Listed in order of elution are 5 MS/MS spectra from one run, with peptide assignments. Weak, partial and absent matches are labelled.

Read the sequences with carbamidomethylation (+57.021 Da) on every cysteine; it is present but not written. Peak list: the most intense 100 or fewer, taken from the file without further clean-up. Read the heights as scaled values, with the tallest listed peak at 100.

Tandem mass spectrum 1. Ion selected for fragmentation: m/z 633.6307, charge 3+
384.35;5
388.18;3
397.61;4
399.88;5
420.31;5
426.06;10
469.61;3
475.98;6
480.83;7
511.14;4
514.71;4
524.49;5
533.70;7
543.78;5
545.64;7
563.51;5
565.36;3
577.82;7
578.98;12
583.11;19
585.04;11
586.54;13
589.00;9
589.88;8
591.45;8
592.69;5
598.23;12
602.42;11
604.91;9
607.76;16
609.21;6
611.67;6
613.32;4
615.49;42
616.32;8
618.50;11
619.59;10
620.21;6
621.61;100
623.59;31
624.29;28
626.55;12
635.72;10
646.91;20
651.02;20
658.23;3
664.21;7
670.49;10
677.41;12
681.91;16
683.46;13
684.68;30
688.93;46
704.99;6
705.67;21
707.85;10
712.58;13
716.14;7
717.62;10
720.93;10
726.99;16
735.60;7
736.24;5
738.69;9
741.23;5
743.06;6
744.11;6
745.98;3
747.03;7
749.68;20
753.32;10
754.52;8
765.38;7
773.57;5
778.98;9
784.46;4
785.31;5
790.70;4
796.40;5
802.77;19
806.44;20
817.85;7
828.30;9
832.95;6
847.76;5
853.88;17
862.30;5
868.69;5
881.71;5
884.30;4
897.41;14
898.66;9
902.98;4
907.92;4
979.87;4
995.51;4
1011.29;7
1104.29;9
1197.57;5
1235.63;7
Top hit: unassigned

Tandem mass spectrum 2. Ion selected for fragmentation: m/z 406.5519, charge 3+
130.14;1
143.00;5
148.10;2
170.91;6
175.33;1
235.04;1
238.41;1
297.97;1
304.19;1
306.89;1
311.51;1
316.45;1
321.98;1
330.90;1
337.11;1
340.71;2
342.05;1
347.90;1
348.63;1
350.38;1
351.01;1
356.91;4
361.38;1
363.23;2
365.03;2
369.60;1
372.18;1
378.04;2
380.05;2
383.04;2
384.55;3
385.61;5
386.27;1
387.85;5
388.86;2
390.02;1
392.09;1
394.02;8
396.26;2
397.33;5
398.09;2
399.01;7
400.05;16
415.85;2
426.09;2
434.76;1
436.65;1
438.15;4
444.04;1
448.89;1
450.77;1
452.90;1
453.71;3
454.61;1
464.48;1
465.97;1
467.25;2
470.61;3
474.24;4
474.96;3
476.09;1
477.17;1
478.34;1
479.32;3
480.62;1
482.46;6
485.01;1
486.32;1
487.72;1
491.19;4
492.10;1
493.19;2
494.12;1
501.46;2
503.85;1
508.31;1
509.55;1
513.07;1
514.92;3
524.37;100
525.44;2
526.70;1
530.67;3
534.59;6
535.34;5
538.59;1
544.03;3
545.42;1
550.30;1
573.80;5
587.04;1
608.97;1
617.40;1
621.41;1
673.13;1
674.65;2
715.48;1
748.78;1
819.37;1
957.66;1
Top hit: AVVETEKEANK
Match confidence: 0.25
Not ruled out: none
Marked peaks: a2 (143.00), b2 (170.91), y8²⁺ (474.96), b9²⁺ (479.32), y9²⁺ (524.37), y10²⁺ (573.80)

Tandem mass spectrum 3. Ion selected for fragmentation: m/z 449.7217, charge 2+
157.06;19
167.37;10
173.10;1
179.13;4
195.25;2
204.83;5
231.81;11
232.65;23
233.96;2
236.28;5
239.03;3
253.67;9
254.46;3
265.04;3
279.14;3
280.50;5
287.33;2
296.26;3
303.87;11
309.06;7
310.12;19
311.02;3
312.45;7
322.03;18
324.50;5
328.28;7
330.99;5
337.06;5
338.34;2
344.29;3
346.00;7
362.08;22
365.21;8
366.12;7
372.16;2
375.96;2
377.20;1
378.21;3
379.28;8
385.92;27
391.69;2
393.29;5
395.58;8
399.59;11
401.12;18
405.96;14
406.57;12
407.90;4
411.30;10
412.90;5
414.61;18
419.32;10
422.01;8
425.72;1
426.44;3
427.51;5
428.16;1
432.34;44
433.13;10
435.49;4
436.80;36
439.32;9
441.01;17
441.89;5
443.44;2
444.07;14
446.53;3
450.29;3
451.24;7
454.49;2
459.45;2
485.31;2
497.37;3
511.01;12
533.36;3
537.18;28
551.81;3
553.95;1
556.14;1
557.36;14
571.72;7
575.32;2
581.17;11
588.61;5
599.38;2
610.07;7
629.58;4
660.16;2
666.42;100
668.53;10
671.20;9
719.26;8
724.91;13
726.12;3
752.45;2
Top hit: TMENIYK
Match confidence: 0.40
Not ruled out: none
Marked peaks: y2 (310.12), b3 (362.08), parent-H2O²⁺ (441.01), y4 (537.18), y5 (666.42)

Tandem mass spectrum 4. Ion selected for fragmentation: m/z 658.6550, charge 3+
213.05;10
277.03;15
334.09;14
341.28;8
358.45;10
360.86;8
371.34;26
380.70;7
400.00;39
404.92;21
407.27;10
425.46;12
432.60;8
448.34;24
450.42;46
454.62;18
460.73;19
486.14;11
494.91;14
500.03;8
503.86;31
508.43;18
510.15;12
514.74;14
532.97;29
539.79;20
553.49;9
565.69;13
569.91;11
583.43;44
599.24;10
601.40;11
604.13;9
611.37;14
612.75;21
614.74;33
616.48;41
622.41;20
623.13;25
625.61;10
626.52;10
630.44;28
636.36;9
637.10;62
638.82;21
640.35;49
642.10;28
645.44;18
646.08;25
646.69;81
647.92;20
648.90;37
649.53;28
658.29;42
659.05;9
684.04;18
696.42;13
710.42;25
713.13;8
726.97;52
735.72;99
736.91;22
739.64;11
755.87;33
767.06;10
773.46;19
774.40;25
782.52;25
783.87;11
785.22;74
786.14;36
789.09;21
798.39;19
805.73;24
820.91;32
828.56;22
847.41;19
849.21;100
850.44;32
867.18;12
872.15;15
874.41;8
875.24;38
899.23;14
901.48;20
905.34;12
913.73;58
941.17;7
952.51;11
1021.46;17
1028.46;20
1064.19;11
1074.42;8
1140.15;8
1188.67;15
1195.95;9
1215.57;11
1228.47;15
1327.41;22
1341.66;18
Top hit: no peptide assigned

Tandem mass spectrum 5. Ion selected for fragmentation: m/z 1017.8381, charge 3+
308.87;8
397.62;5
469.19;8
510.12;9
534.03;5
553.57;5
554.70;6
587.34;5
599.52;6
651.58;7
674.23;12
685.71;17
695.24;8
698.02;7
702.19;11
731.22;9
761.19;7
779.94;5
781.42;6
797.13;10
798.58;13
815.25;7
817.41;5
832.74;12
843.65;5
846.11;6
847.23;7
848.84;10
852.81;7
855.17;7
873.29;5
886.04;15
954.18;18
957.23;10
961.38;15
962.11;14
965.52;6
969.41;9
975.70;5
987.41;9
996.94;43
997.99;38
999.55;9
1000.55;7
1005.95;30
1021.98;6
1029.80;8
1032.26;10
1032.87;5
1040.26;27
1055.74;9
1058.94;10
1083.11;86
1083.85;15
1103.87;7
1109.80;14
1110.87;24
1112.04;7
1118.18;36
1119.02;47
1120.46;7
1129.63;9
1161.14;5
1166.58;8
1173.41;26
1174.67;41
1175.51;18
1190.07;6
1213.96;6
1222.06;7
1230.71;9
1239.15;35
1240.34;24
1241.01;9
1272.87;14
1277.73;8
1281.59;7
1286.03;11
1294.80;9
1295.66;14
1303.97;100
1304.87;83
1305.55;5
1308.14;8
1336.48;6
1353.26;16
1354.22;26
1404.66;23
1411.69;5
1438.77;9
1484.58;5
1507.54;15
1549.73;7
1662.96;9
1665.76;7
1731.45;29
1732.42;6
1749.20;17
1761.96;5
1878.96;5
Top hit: not identified

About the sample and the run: The sample was sourced from Trichococcus patagoniensis. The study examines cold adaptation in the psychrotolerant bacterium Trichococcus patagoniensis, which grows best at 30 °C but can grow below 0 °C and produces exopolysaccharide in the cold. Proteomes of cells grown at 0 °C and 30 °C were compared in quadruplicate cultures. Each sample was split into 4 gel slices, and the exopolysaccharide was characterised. Recorded for this sample: strain: DSM 18806T; material: cells; treatment: growth at 0 °C; extract: French press lysate, in-gel tryptic digest; fraction: gel slice b. Proteins were digested with trypsin. Precursors were fragmented using CID; instrument: LTQ Orbitrap. Expect fragment mass errors of up to 0.5 m/z.